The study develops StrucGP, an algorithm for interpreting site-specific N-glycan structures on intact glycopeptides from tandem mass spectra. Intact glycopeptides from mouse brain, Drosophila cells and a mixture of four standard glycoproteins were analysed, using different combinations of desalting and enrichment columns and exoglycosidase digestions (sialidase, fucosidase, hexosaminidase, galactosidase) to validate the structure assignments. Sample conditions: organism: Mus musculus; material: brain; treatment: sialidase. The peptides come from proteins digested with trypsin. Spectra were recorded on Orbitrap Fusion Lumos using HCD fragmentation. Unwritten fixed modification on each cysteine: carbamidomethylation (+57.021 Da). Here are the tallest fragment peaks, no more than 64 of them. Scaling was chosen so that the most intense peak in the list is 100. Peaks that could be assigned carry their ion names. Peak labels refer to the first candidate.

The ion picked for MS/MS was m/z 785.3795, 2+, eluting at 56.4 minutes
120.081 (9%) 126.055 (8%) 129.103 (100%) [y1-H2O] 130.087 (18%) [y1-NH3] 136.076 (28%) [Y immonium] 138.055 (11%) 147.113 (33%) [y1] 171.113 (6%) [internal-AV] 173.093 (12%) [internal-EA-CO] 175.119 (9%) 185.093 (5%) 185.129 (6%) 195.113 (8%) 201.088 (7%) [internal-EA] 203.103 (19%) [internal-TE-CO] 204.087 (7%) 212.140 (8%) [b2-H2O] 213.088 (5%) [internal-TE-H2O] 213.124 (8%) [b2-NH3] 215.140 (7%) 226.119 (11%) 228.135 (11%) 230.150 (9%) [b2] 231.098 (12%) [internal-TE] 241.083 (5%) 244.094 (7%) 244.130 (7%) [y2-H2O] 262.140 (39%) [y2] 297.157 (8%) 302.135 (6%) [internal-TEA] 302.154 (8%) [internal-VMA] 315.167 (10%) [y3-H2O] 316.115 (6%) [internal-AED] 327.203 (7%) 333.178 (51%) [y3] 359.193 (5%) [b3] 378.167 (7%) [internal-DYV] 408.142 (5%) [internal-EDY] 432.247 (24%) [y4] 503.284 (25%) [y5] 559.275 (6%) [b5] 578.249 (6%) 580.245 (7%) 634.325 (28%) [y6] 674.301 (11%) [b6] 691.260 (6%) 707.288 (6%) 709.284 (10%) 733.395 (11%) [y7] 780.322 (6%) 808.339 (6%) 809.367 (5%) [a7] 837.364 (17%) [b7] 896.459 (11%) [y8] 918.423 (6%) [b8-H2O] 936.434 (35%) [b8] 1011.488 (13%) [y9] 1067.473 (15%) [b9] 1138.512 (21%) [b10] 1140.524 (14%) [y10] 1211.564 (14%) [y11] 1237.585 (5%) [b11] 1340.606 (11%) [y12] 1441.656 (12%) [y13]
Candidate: KTEAEDYVMAVADK - 99%
Precursor mass error: +3.3 ppm
Matched intensity: 81%
From protein: Microtubule-associated protein 1B (Map1b, P14873)
Position in protein: 1035-1048
Measured neutral mass: 1568.744 Da